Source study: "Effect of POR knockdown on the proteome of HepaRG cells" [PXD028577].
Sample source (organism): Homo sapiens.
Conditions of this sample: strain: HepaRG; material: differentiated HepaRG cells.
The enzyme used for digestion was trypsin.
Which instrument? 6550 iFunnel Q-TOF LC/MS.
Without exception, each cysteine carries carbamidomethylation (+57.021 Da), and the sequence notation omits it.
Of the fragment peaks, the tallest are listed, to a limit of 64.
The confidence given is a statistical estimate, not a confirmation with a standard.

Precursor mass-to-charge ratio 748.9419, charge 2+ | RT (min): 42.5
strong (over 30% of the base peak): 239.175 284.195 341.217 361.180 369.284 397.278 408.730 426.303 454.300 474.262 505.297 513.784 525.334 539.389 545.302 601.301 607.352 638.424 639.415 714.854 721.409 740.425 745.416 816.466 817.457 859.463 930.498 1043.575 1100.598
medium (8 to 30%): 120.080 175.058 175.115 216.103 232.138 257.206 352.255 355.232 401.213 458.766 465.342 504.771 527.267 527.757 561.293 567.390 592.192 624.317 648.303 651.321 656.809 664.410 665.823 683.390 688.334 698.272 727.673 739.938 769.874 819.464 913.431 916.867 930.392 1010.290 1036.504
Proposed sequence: LGLLGLANSLAIEGR (0.99)
Mods: none | Formula: C66H117N19O20 | Calculated mass: 1495.8722 Da | Precursor error: -2.0 ppm | Backbone bonds with an ion: 11 of 14 | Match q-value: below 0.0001 | Protein match: Peroxisomal multifunctional enzyme type 2 (HSD17B4, P51659) | Observed mass: 1495.869 Da
Marked peaks: y1 (175.12), y2 (232.14), b3 (284.20), int(GLLG) (341.22), int(LGLA) (355.23), y3 (361.18), a4 (369.28), b4 (397.28), a5 (426.30), b5 (454.30), y4 (474.26), y10-NH3(2+) (513.78), a6 (539.39), y5 (545.30), b6 (567.39), y12(2+) (607.35), b7 (638.42), y14-H2O(2+) (683.39), precursor-H2O(2+) (739.94), precursor-NH3(2+) (740.43), y7 (745.42), y8 (859.46), y9 (930.50), y10 (1043.58), y11 (1100.60)